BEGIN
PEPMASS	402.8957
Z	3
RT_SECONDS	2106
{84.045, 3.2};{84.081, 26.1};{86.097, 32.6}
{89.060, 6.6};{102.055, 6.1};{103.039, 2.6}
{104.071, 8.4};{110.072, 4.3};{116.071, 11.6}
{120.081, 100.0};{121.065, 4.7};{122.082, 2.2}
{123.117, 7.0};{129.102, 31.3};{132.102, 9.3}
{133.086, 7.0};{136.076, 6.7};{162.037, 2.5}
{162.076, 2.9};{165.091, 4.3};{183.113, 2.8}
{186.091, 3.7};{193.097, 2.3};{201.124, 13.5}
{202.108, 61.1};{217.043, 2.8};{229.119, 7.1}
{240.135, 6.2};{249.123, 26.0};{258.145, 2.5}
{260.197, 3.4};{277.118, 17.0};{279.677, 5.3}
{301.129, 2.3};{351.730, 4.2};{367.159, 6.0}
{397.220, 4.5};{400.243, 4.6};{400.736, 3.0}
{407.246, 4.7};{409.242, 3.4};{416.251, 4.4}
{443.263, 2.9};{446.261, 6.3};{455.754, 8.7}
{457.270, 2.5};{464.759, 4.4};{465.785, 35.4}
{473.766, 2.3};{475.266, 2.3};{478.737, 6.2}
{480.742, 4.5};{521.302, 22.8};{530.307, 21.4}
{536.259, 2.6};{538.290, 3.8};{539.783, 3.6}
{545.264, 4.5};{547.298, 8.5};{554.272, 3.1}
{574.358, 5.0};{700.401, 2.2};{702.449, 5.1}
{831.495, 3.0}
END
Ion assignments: 132.102 y1; 260.197 y2; 446.261 y4; 574.358 y5; 702.449 y6; 351.730 y6^2; 831.495 y7; 416.251 y7^2; 465.785 y8^2; 530.307 y9^2; 277.118 b2; 538.290 b9^2; 407.246 y7-H2O^2; 457.270 y8-NH3^2; 521.302 y9-H2O^2; 249.123 a2; 397.220 precursor-NH3^3; 201.124 EV-CO internal; 229.119 EV internal; 240.135 EK-H2O internal; 258.145 EK internal; 443.263 EKKG internal; 84.045 imm. E-H2O; 84.081 imm. K-NH3; 86.097 imm. L/I; 102.055 imm. E; 120.081 imm. F
Best hit: FEVEKKGEKL
How sure: very high
Other possibilities: -
Modified residues: none
Elemental formula: C55H91N13O17
Error: -0.3 ppm
Backbone bonds with an ion: 8 of 9
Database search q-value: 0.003
From protein: Ataxin-10 (ATXN10, Q9UBB4)
Protein positions: 455-464
Taxon: Homo sapiens
Neutral mass: 1205.665 Da
Stretches of unproven order: G7-E8

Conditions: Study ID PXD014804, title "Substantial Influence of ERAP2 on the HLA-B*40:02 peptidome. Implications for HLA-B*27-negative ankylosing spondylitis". Taxonomy: Homo sapiens. Experimental condition: strain: HMy2.C1R transfected with HLA-B*40:02; material: B lymphoblastoid cells; extract: HLA class I-bound peptides (W6/32 immunoaffinity, acid elution). Data were acquired on peptides that had not been treated with a protease. Instrument and fragmentation method: Q Exactive, HCD.